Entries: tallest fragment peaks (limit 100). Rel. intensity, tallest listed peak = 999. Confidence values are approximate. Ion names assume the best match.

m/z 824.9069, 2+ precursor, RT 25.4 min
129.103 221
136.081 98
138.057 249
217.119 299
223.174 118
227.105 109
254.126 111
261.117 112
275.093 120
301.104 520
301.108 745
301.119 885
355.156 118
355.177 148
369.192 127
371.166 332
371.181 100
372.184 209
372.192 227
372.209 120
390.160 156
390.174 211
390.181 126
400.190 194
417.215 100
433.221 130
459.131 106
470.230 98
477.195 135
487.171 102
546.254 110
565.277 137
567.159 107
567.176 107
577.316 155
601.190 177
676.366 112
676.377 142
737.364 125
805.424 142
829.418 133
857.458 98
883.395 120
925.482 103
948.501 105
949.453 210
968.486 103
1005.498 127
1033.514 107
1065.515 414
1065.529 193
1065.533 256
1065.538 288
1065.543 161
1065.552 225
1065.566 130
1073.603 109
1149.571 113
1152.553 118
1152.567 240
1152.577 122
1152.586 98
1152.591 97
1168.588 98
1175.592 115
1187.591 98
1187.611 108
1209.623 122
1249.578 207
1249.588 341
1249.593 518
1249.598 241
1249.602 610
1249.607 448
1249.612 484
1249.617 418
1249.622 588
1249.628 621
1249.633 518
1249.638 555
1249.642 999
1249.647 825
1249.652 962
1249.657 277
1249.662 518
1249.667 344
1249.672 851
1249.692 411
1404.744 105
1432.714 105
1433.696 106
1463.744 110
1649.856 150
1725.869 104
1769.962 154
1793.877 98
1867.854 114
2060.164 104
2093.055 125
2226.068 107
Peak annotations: 217.119 y2 +PT, 577.316 y5 +RGF, 676.377 y6 +V, 805.424 y7 +E, 968.486 y8 +Y, 1065.538 y9 +P, 1152.567 y10 +S, 1249.622 y11 +P, 1463.744 y13 +DV, 301.119 b3 +AND, 400.190 b4 +V, 1432.714 b13, 372.192 a4, 1433.696 b13 isotope
Peptide call: ANDVPSPYEVRGFPT, probable
Elemental formula: C74H109N19O24 | Calculated monoisotopic mass: 1647.7893 Da | Mass error: +6.0 ppm | Explained intensity: 15% | Cleavages seen: 10 of 14 | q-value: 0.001 | Source protein: Protein disulfide-isomerase A3 (PDIA3, P30101) | Residues whose order the peaks leave open: A1-N2, R11-F13, P14-T15

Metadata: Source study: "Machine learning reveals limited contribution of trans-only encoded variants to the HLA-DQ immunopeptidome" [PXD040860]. organism=Homo sapiens. Sample conditions: run type: fraction series; strain: IHW09100; material: HLA-homozygous B lymphoblastoid cells; medium: RPMI with 15% fetal bovine serum and sodium pyruvate; extract: HLA-DQ-bound peptides (SPVL3 antibody affinity eluate); fraction: RP-HPLC fraction 22. Protease treatment was omitted before the peptides were measured. The measurements were made on TripleTOF 5600.